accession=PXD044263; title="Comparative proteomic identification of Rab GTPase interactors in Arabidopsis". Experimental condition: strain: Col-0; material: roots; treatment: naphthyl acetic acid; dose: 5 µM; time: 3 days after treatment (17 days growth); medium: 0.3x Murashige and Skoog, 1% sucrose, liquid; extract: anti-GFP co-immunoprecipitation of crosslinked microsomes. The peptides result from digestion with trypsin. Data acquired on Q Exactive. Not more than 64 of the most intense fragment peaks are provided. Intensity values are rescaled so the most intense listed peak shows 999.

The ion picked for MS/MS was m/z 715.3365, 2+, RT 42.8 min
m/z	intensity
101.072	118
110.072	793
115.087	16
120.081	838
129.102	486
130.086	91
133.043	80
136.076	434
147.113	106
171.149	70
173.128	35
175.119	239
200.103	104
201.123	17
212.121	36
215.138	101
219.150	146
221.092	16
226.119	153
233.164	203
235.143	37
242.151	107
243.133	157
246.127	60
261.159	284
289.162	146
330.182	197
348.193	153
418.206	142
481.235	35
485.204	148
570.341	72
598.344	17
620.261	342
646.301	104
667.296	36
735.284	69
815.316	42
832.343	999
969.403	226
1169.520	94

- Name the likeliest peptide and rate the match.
  FLSIHPDSDENR
Confidence in the match: very high
Also possible: none found

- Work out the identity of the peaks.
  y1 +R 175.119 | y2 +N 289.162 | y3 +E 418.206 | y5 +SD 620.261 | y6 +D 735.284 | y7 +P 832.343 | y8 +H 969.403 | y8++ 485.204 | y10 +SI 1169.520 | b2 +FL 261.159 | b3 +S 348.193 | b5 +IH 598.344 | y7-NH3 815.316 | b3-H2O 330.182 | a2 233.164 | a5 570.341 | int. LS-CO 173.128 | int. LS 201.123 | Imm-H 110.072 | Imm-F 120.081

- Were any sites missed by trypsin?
  No, none.

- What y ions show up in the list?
  y1, y2, y3, y5, y6, y7, y8 and y10.